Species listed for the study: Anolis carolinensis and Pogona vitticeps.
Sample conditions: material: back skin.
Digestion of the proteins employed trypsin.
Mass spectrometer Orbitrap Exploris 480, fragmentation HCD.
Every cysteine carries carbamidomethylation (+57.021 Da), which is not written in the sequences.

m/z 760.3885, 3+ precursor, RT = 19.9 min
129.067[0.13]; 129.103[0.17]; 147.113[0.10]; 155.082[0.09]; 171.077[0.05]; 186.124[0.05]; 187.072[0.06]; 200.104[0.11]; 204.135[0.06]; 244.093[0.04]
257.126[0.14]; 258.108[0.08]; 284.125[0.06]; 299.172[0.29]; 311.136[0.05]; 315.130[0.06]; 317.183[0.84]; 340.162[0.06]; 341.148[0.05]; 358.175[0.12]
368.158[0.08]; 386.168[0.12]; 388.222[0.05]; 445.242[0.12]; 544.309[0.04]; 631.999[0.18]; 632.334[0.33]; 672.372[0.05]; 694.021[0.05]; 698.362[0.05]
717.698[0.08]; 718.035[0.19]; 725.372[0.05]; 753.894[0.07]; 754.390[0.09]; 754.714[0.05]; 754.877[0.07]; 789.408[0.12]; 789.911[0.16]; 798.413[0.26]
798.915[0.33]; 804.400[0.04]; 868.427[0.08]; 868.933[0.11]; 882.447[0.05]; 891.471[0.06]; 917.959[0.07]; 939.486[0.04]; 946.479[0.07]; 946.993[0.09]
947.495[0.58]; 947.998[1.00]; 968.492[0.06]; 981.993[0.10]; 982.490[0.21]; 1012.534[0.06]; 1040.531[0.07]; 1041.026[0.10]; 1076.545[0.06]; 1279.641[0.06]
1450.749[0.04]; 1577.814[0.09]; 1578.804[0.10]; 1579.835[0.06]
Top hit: GAAGEP[+15.9949]GKP[+15.9949]GERGAP[+15.9949]GAVGAVGAP[+15.9949]GK
ID confidence: moderate, 75%
Neutral mass: 2278.144 Da
Peaks accounted for: [(129.067, "b2"), (129.103, "y1-H2O"), (147.113, "y1"), (171.077, "internal P[+15.9949]G"), (186.124, "y2-H2O"), (187.072, "internal GE"), (200.104, "b3"), (204.135, "y2"), (257.126, "b4"), (258.108, "internal AGE"), (299.172, "y3-H2O"), (317.183, "y3"), (358.175, "a5"), (368.158, "b5-H2O"), (386.168, "b5"), (388.222, "y4"), (445.242, "y5"), (544.309, "y6"), (672.372, "y8"), (694.021, "y23 3+"), (717.698, "y24 3+"), (718.035, "y24 3+ iso1"), (754.390, "precursor-H2O 3+"), (754.714, "precursor-NH3 3+"), (789.408, "y18-H2O 2+"), (789.911, "y18-NH3 2+"), (798.413, "y18 2+"), (798.915, "y18 2+ iso1"), (804.400, "b18 2+"), (868.427, "b20 2+"), (868.933, "b20 2+ iso1"), (917.959, "b21 2+"), (946.479, "b22 2+"), (947.495, "y21 2+"), (947.998, "y21 2+ iso1"), (981.993, "b23 2+"), (982.490, "b23 2+ iso1"), (1040.531, "y23 2+"), (1041.026, "y23 2+ iso1"), (1577.814, "y18-H2O"), (1578.804, "y18-NH3")]